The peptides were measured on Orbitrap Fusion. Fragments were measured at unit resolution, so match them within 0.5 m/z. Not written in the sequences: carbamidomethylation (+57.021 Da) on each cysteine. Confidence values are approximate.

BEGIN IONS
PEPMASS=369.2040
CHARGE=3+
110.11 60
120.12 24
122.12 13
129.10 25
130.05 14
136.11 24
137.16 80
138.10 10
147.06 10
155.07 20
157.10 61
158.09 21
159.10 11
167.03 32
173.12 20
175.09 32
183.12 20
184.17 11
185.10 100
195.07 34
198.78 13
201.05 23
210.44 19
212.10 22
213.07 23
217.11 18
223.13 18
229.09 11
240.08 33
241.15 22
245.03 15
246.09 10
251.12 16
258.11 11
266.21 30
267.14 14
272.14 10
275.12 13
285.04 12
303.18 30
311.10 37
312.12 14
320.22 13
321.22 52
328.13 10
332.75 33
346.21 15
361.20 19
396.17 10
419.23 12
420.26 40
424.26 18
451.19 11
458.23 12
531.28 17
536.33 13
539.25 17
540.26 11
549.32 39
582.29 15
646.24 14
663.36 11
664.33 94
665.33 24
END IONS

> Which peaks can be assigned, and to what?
{"y1-H2O": 167.03, "y1": 185.10, "b2-H2O": 240.08, "b2": 258.11, "y4(2+)": 275.12, "y2-H2O": 303.18, "b3-H2O": 311.10, "y2": 321.22, "y5(2+)": 332.75, "y3": 420.26, "b5-H2O": 539.25, "y4": 549.32, "y5": 664.33, "y5 13C": 665.33}

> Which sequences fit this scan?
#1 QEAIDEVK[Label:13C(6)15N(2)]R[Label:13C(6)15N(4)] | 99%

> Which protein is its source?
Rab GTPase-binding effector protein 1 (RABEP1, Q15276), residues 100 to 108.